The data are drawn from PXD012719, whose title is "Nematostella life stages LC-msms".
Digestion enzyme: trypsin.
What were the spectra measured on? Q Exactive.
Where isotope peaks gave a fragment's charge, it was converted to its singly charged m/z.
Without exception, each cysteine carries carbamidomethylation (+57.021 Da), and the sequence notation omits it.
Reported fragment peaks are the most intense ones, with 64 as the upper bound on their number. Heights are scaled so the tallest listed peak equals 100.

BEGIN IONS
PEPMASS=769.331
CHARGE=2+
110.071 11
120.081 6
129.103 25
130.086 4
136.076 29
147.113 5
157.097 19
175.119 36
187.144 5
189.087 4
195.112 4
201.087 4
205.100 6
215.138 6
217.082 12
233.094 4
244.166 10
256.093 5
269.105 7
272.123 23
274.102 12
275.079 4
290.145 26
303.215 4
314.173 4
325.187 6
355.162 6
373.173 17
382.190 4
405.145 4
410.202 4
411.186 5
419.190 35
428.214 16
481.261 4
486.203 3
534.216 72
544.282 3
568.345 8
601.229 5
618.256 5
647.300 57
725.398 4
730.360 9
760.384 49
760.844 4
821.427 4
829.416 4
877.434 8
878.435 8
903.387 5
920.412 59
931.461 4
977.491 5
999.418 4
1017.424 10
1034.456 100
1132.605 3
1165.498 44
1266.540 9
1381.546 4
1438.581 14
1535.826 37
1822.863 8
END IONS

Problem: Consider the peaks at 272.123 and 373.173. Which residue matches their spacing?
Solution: The spacing of 101.050 matches threonine (T), whose residue mass is 101.048.

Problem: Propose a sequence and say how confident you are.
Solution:
- VGDTMNCLIDEDR (probable)

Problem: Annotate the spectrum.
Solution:
  1034.456 y8
  534.216 y4
  920.412 y7
  647.300 y5
  760.384 y6
  1165.498 y9
  175.119 y1
  419.190 y3
  290.145 y2
  129.103 a2
  272.123 b3
  157.097 b2
  373.173 b4
  1438.581 y12
  217.082 DT internal
  274.102 GDT internal
  1017.424 y8-NH3
  1266.540 y10
  355.162 b4-H2O
  205.100 TM-CO internal
  256.093 GDT-H2O internal
  618.256 b6
  903.387 y7-NH3
  601.229 b6-NH3
  233.094 TM internal
  189.087 DT-CO internal
  275.079 NC internal
  405.145 GDTM internal
  486.203 b5-H2O

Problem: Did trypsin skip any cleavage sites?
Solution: Zero missed sites.

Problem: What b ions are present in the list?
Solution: b2, b3, b4 and b6.

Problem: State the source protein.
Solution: Alanine--tRNA ligase (NEMVEDRAFT_v1g189992, A7SHU9), residues 581 to 593.

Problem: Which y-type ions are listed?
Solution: y1, y2, y3, y4, y5, y6, y7, y8, y9, y10 and y12.